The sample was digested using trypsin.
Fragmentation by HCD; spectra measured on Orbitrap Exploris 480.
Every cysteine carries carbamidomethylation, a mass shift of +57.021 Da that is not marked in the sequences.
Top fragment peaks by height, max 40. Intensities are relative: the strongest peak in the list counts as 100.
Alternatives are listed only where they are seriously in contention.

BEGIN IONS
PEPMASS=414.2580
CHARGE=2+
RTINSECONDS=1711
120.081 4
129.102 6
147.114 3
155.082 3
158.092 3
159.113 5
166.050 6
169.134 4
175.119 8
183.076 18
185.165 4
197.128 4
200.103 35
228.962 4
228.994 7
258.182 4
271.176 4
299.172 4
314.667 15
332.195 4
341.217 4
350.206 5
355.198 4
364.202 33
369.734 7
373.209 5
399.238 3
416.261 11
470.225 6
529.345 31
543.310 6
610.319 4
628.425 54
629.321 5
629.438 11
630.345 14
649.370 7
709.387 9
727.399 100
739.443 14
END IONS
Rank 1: AQVIQIR
P(correct): 98%
Other possibilities: none in contention
Modifications: none; Chemical formula: C36H66N12O10; Calculated mass: 826.5025 Da; Explained intensity: 28%; Measured neutral mass: 826.501 Da; Residues whose order the peaks leave open: A1-Q2, Q5-I6
Labelled peaks:
y_1 175.119
y_3 416.261
y_4 529.345
b_2 200.103
b_3 299.172
y_1-NH3 158.092
y_3-NH3 399.238
y_6-NH3 739.443
b_2-NH3 183.076
a_3 271.176
int QVI 341.217